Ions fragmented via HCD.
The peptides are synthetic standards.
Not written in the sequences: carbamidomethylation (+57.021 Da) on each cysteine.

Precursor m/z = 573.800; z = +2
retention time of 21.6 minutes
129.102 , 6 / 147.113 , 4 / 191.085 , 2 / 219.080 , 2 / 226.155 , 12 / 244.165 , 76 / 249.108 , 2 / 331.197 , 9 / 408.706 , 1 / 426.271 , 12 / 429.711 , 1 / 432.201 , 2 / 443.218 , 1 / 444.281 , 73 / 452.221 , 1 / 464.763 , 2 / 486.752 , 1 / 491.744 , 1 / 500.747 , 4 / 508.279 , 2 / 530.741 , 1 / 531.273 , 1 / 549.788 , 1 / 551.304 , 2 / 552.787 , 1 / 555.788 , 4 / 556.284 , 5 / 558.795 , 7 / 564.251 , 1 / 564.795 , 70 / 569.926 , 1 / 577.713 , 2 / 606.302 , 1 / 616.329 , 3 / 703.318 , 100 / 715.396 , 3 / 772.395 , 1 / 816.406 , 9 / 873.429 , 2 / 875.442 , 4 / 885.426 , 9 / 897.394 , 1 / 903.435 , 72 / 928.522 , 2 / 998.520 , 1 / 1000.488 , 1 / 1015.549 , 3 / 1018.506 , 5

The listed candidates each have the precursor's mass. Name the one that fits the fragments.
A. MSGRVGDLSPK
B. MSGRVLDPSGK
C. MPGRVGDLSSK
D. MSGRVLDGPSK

A, which is MSGRVGDLSPK. Matched b and y fragment ions: 20 for A, 12 for B, 6 for C and 15 for D.

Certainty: almost certain, 99%
Fragment annotation:
ion	m/z
b_7+	703.318
y_2+	244.165
y_4+	444.281
b_9+	903.435
parent-H2O++	564.795
y_2-H2O+	226.155
y_4-H2O+	426.271
b_8+	816.406
b_9-H2O+	885.426
y_3+	331.197
y_1-H2O+	129.102
a_9+	875.442
b_10++	500.747
y_1+	147.113
y_7+	715.396
y_6+	616.329
y_10+	1015.549
y_10++	508.279
b_4+	432.201
y_9++	464.763
b_2+	219.080
y_9+	928.522
a_2+	191.085
b_9++	452.221
b_9-H2O++	443.218
b_10-H2O++	491.744
b_10+	1000.488
b_5+	531.273
b_8++	408.706
y_10-NH3+	998.520